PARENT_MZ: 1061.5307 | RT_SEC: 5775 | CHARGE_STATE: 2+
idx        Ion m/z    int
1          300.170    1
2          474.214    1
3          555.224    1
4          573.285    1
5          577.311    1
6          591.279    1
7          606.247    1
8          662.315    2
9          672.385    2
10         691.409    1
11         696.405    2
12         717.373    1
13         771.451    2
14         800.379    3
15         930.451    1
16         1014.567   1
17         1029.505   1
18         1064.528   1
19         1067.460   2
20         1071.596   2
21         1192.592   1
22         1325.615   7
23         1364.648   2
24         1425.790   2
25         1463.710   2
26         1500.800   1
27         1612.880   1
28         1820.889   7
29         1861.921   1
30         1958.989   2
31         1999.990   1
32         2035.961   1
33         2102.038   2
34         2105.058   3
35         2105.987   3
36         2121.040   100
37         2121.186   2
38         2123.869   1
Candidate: YPWQESFENVAVC(pam)LPLR, highly likely
Molecular formula: C98H144N24O27S | Intensity explained: 5% | Bond coverage: 4 of 16 | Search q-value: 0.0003 | Protein match: Protein ZNF365 (ZNF365, Q70YC5) | Organism: Homo sapiens | Precursor neutral mass: 2121.047 Da
Matched peaks:
y6 771.45
y5 672.39
y16 1958.99
y15 1861.92
Further peaks fit a co-eluting peptide: GDSALFAVNGFNILVDGGSDR (2+), giving b6 591.28, y6 606.25, b7 662.32, y11 1192.59

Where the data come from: The analysed material came from Homo sapiens. Recorded for this sample: material: cerebral cortex; clinical group: chronic traumatic encephalopathy; extract: sarkosyl-insoluble fraction. The proteins had been digested by trypsin. Spectra were acquired on timsTOF Pro.